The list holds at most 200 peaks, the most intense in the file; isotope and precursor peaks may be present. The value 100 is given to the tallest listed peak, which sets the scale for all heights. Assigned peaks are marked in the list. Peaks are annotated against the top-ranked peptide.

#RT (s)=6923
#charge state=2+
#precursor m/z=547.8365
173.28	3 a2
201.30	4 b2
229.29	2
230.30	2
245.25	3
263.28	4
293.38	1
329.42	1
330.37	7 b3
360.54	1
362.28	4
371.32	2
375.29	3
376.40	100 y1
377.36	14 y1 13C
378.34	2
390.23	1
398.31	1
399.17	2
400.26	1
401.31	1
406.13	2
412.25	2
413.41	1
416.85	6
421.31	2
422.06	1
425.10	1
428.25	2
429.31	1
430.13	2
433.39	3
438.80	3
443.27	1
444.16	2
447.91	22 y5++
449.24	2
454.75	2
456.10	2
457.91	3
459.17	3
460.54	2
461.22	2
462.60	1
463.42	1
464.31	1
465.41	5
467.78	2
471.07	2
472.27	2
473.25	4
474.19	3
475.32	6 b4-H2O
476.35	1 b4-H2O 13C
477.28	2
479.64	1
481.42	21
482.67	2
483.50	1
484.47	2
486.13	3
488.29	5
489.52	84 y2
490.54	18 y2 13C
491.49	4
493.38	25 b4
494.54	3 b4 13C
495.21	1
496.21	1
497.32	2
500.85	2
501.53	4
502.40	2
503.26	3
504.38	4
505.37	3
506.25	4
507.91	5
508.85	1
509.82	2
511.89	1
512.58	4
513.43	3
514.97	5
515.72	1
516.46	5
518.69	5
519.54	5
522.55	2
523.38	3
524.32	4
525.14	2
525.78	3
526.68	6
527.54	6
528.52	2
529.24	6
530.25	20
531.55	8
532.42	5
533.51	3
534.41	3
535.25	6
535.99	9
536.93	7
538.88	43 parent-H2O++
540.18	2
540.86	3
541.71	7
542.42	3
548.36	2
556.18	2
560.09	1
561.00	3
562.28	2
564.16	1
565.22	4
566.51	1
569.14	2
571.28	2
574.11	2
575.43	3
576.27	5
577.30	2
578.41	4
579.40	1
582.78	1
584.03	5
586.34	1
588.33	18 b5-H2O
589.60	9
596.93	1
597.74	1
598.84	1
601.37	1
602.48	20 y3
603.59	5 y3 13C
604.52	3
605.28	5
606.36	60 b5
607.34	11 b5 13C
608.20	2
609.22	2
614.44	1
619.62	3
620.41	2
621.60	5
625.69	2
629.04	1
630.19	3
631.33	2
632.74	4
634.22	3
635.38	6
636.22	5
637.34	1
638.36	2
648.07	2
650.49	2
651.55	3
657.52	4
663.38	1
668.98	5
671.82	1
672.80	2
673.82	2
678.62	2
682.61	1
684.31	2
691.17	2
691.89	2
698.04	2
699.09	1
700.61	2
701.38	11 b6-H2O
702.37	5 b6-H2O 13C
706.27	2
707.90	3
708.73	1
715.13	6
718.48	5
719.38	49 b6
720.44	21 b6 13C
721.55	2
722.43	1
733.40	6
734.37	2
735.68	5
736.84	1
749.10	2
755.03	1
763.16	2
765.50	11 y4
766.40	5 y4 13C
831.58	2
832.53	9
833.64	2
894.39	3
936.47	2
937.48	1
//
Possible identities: {"SLEYLLK[TMT6plex]": "very strong, 99%"}
Elemental formula: C49[13C]4H88N9[15N]O14
Calculated mass: 1093.6586 Da
Precursor error: -0.1 ppm
Intensity explained: 52%
Bonds covered: 5 of 6
Precursor neutral mass: 1093.658 Da

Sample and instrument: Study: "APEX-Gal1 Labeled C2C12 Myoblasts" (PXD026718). Species of origin: Mus musculus. Sample conditions: strain: C2C12; material: myoblast cells; treatment: APEX-galectin-1 proximity labeling; extract: streptavidin enrichment of biotinylated proteins. Protease used: trypsin. The measurements used Orbitrap Fusion as the mass spectrometer and CID for fragmentation. Expect fragment mass errors of up to 0.5 m/z.